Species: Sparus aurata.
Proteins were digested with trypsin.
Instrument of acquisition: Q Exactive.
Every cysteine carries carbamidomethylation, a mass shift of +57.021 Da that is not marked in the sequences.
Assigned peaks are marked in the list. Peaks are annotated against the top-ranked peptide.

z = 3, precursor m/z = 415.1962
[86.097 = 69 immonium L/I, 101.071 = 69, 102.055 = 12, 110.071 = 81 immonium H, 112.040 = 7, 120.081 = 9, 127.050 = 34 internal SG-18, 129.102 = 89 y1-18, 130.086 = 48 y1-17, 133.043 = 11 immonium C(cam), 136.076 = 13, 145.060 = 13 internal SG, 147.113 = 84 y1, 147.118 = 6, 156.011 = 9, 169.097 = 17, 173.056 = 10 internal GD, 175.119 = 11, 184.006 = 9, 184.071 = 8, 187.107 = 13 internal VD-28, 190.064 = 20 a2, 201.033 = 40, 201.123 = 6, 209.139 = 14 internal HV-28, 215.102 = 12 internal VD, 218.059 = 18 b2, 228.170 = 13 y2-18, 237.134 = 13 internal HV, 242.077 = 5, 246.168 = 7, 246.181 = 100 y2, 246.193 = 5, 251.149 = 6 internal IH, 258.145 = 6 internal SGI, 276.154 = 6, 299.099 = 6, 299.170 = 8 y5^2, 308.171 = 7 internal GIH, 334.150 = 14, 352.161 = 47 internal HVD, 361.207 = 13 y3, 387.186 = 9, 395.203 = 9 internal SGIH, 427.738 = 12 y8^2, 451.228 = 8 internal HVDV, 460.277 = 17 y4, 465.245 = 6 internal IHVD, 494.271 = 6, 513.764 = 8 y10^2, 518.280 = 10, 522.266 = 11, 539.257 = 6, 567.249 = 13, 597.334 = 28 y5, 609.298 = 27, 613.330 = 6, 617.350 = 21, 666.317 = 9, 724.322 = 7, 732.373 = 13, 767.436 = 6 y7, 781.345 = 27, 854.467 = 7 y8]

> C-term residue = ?
That is lysine (K).

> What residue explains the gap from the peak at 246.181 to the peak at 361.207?
Measured gap 115.026 versus residue mass 115.027: a match to aspartate (D).

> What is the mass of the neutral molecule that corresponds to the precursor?
Result 1242.567 Da; calc: (m/z − 1.00728) × 3.

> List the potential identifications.
1) GCGDSGIHVDVK (prob. 99%)

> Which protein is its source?
Arsenite methyltransferase (AS3MT, A0A671TYC6), residues 11 to 22.